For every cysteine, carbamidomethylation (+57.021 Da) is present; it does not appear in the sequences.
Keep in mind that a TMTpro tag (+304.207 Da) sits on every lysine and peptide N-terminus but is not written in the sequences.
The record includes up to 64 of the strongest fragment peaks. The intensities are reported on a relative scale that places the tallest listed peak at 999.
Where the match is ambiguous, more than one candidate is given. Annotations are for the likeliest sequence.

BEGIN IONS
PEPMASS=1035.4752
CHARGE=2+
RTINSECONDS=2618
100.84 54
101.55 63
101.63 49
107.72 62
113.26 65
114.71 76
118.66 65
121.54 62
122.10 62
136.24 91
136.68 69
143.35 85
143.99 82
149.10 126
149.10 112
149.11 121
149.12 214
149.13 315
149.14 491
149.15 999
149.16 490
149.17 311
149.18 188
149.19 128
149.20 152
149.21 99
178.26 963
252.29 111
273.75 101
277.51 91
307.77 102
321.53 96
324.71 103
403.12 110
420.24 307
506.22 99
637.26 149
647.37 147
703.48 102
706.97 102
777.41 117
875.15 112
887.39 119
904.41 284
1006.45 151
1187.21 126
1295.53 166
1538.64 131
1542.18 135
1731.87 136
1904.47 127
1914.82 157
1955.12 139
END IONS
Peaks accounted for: [(420.24, "b1"), (637.26, "y5"), (647.37, "b3"), (887.39, "y8-NH3"), (904.41, "y8")]
Suggested sequence: DINECETPGICMNGR [fairly confident]
Modified residues: only the fixed ones
Chemical formula: C76[13C]7H137N23[15N]2O30S3
Share of listed intensity explained: 11%
Bonds covered: 4 of 14
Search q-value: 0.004
Observed mass: 2068.936 Da
Order not shown by the fragments: I2-N3, E4-T7, P8-I10, C11-R15

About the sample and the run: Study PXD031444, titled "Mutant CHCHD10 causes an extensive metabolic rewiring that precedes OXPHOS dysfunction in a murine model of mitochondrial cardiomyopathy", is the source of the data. Species sampled: Mus musculus. Digestion: trypsin. The instrument was Orbitrap Fusion Lumos, and the fragmentation method was HCD.